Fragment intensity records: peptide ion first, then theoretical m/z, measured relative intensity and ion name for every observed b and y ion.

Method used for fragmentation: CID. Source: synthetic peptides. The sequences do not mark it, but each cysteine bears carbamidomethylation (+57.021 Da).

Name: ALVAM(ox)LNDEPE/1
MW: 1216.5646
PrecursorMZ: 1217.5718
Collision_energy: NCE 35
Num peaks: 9
615.353 8 b(6)
716.310 4 y(6)
729.396 9 b(7)
844.423 10 b(8)
863.345 6 y(7)
934.382 5 y(8)
973.466 100 b(9)
1033.451 3 y(9)
1070.519 5 b(10)

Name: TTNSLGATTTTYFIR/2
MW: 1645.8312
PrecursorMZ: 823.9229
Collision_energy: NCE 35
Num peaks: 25
288.203 3 y(2)
317.146 2 b(3)
404.178 2 b(4)
435.271 15 y(3)
517.262 13 b(5)
574.283 1 b(6)
598.335 14 y(4)
645.320 4 b(7)
699.382 13 y(5)
722.875 8 y(13)^2
746.368 7 b(8)
773.399 1 y(14)^2
800.430 23 y(6)
847.416 2 b(9)
901.478 32 y(7)
948.463 2 b(10)
1002.525 53 y(8)
1049.511 3 b(11)
1073.563 23 y(9)
1130.584 100 y(10)
1212.574 3 b(12)
1243.668 11 y(11)
1330.700 7 y(12)
1359.643 2 b(13)
1472.727 4 b(14)

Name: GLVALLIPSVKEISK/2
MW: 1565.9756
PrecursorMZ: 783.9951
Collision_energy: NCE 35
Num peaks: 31
234.145 2 y(2)
270.181 3 b(3)
341.218 8 b(4)
347.229 3 y(3)
444.263 4 y(8)^2
454.302 18 b(5)
476.271 3 y(4)
500.806 2 y(9)^2
557.348 5 y(10)^2
567.386 36 b(6)
604.366 6 y(5)
610.884 2 b(12)^2
613.890 5 y(11)^2
649.408 11 y(12)^2
667.426 3 b(13)^2
680.471 20 b(7)
698.942 6 y(13)^2
703.435 6 y(6)
710.942 11 b(14)^2
755.484 22 y(14)^2
777.523 1 b(8)
864.555 2 b(9)
887.520 100 y(8)
963.624 2 b(10)
1000.604 40 y(9)
1113.688 27 y(10)
1220.761 5 b(12)
1226.772 6 y(11)
1297.809 3 y(12)
1333.845 7 b(13)
1420.877 4 b(14)

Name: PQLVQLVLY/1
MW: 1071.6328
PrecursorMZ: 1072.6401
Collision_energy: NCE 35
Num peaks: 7
339.203 10 b(3)
438.271 21 b(4)
566.330 22 b(5)
635.376 4 y(5)
679.414 40 b(6)
778.482 86 b(7)
891.566 100 b(8)

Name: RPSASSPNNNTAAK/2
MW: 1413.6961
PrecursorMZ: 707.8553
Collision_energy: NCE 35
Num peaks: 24
218.150 11 y(2)
254.161 37 b(2)
289.187 8 y(3)
390.235 21 y(4)
412.230 5 b(4)
499.262 18 b(5)
502.244 8 y(10)^2
504.278 100 y(5)
513.242 5 b(10)^2
537.762 11 y(11)^2
563.765 21 b(11)^2
586.294 74 b(6)
618.321 66 y(6)
629.805 11 y(13)^2
683.347 13 b(7)
732.363 5 y(7)
797.390 16 b(8)
829.416 8 y(8)
911.433 8 b(9)
1025.476 13 b(10)
1126.524 3 b(11)
1161.549 5 y(12)
1197.561 18 b(12)
1268.598 8 b(13)

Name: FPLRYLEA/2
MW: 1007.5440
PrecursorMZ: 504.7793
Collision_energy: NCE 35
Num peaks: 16
219.098 4 y(2)
245.128 6 b(2)
332.182 1 y(3)
358.213 2 b(3)
382.719 1 y(6)^2
395.734 7 b(6)^2
431.245 42 y(7)^2
460.255 100 b(7)^2
495.245 24 y(4)
514.314 4 b(4)
651.346 5 y(5)
677.377 3 b(5)
764.430 16 y(6)
790.461 29 b(6)
861.483 6 y(7)
919.504 5 b(7)

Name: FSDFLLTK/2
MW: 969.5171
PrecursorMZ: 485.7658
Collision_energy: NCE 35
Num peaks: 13
147.113 1 y(1)
235.108 28 b(2)
248.160 10 y(2)
350.135 7 b(3)
361.245 9 y(3)
474.329 8 y(4)
497.203 1 b(4)
610.287 6 b(5)
621.397 16 y(5)
723.371 7 b(6)
736.424 100 y(6)
823.456 34 y(7)
824.419 13 b(7)